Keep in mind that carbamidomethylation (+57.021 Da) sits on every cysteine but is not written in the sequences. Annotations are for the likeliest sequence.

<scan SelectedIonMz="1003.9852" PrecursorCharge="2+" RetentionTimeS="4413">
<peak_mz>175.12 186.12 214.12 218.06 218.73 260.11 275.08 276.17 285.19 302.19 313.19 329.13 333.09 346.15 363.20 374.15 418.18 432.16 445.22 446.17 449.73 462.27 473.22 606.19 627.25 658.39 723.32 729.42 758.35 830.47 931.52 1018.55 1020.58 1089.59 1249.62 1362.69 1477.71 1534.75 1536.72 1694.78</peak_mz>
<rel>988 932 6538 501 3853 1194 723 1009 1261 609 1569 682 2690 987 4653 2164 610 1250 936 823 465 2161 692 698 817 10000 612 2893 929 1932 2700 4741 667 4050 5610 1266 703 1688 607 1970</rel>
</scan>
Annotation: 658.39 y6+; 214.12 b3+; 1249.62 y12+; 1018.55 y10+; 363.20 y3+; 1089.59 y11+; 729.42 y7+; 931.52 y9+; 333.09 int(CGD); 462.27 y4+; 1694.78 y16+; 830.47 y8+; 1534.75 y15+; 313.19 b4+; 1362.69 y13+; 285.19 a4+; 432.16 int(VCGD); 260.11 int(VC); 276.17 y2+; 175.12 y1+; 445.22 a5+; 186.12 a3+; 758.35 b8+; 446.17 int(CGDL); 627.25 b7-H2O+; 1477.71 y14+; 473.22 b5+; 218.06 int(CG)
Proposed sequence: GGVVCGDLCASTTAPVVSTR
Estimated confidence: 0.99
Other contenders: nothing close
PTMs: only the fixed ones
Formula: C81H139N25O30S2
Precursor error: -0.1 ppm
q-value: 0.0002
Precursor neutral mass: 2005.956 Da
Order taken from the database: G1-V3, P15-V16

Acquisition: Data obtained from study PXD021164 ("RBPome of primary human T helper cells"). The sample was taken from Homo sapiens. Sample details: material: CD4+ T helper cells (TH0 culture); treatment: UV crosslinking; extract: oligo-dT RNA interactome capture eluate, RNase treated. The proteins had been digested by trypsin. Acquisition: HCD on Q Exactive HF.